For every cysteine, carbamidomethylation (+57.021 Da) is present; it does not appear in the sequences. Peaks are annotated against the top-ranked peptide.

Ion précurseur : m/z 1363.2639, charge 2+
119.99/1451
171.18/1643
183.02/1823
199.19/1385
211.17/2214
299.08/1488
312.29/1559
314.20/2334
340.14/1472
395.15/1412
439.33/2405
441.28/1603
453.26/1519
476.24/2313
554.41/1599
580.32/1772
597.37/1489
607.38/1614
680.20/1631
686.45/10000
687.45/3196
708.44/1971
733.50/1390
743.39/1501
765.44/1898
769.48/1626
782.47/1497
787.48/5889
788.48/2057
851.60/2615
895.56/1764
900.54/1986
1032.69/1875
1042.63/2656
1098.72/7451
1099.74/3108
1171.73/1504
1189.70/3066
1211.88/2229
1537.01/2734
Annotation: 476.24 y4 | 686.45 y6 | 787.48 y7 | 900.54 y8 | 1098.72 y10 | 1211.88 y11 | 1537.01 y14 | 171.18 b2 | 597.37 b6 | 782.47 b8 | 895.56 b9 | 1042.63 b10 | 1189.70 b11 | 580.32 b6-17 | 708.44 b7-17 | 765.44 b8-17 | 1171.73 b11-18 | 441.28 a5 | 119.99 imm(F) | 687.45 y6 iso1 | 788.48 y7 iso1 | 1099.74 y10 iso1
Call: LGLGQQQGLFFPVELPTITPIELSK (99%)
PTMs: none
Calculated monoisotopic mass: 2724.5102 Da
Explained intensity: 67%
Neutral mass: 2724.513 Da

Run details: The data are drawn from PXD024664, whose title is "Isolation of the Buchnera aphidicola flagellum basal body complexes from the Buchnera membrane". The sample was prepared from Buchnera aphidicola str. APS (Acyrthosiphon pisum). Experimental condition: strain: APS (symbiont of Acyrthosiphon pisum); material: Buchnera cells isolated from pea aphids; host: Acyrthosiphon pisum line LSR1, 4th instar. Proteins were subjected to digestion with trypsin. Instrument of acquisition: Orbitrap Fusion. Fragment m/z values are accurate only to about 0.5.